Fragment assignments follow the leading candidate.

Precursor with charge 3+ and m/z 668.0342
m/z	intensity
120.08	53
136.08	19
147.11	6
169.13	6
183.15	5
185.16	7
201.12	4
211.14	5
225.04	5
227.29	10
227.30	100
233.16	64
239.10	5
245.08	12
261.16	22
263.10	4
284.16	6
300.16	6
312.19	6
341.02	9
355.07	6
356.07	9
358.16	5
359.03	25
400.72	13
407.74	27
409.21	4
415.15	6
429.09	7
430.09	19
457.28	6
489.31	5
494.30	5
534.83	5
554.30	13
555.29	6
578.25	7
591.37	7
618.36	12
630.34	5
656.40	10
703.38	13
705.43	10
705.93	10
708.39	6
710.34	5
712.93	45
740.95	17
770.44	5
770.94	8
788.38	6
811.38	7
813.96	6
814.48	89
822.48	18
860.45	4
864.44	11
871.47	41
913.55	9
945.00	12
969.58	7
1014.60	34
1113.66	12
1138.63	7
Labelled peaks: 814.48 is y7, 233.16 is a2, 120.08 is immonium F, 712.93 is y13++, 871.47 is y16++, 1014.60 is y9, 407.74 is y7++, 261.16 is b2, 945.00 is y17++, 618.36 is y5, 1113.66 is y10, 913.55 is y8, 770.94 is y14++ 13C, 578.25 is b5, 147.11 is y1, 312.19 is int. PIT, 415.15 is int. DSDP, 813.96 is y15++, 457.28 is y8++, 788.38 is b7, 183.15 is int. PI-CO, 770.44 is y14++, 211.14 is int. PI, 630.34 is y17+++, 489.31 is y4, 263.10 is int. FD, 201.12 is int. TV
Proposed peptide: LFDSDPITVTVPVEVSRK
Probability: 99%
Modifications: none
Molecular formula: C90H148N22O29
Calculated mass: 2001.0783 Da
Share of listed intensity explained: 54%
Bond coverage: 13 of 17
Protein match: Clusterin (CLU, P10909)
Residues: 409-426
Organism: Homo sapiens

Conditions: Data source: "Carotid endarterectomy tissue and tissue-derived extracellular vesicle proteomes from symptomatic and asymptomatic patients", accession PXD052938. The material is from Homo sapiens. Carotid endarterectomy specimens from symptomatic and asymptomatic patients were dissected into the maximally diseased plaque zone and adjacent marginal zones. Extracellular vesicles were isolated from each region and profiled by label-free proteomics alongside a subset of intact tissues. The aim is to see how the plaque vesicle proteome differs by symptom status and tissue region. Tissue was pulverised and extracted in RIPA buffer. EVs were isolated by collagenase digestion, size exclusion chromatography and density gradient ultracentrifugation. Digestion used the PreOmics iST kit (Lys-C/trypsin). Label-free LC-MS/MS was run on an Orbitrap Exploris 480. The digest was prepared with trypsin. The mass spectrometer used was Orbitrap Exploris 480, with HCD as the fragmentation method.